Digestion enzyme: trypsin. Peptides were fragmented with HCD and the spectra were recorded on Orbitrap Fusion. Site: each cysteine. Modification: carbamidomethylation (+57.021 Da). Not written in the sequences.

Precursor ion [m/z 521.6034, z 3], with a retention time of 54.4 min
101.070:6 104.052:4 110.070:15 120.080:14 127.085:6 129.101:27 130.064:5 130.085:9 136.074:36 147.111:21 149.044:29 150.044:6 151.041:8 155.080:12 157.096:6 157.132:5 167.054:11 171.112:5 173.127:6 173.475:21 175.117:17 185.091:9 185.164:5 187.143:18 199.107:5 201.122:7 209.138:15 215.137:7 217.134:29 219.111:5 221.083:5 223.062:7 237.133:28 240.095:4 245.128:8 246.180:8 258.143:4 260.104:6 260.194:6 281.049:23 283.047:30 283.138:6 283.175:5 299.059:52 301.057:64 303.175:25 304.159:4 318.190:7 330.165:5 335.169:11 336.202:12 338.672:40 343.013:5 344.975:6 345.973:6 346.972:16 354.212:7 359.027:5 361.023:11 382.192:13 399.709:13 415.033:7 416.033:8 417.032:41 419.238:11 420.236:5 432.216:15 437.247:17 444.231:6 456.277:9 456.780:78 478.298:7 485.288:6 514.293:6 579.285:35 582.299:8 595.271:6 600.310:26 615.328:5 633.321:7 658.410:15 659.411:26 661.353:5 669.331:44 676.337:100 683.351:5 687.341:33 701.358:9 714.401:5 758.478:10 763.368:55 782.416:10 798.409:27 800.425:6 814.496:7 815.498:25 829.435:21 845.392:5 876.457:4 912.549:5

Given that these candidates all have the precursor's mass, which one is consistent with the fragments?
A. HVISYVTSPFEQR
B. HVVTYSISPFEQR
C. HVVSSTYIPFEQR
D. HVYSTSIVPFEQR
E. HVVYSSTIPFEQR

Option B. Matched ions (b and y): 13 for A, 16 for B, 9 for C, 9 for D and 9 for E.

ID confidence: very high, 99%
Identified fragments: 101.07 = imm Q, 110.07 = imm H, 120.08 = imm F, 136.07 = imm Y, 175.12 = y1, 209.14 = a2, 237.13 = b2, 303.18 = y2, 318.19 = b3-18, 335.17 = b6-18^2, 336.20 = b3, 338.67 = y5^2, 382.19 = y6^2, 419.24 = b4-18, 432.22 = y3, 437.25 = b4, 444.23 = b8^2, 579.29 = y4, 582.30 = b5-18, 600.31 = b5, 669.33 = b6-18, 676.34 = y5, 687.34 = b6, 763.37 = y6, 782.42 = b7-18, 800.43 = b7, 876.46 = y7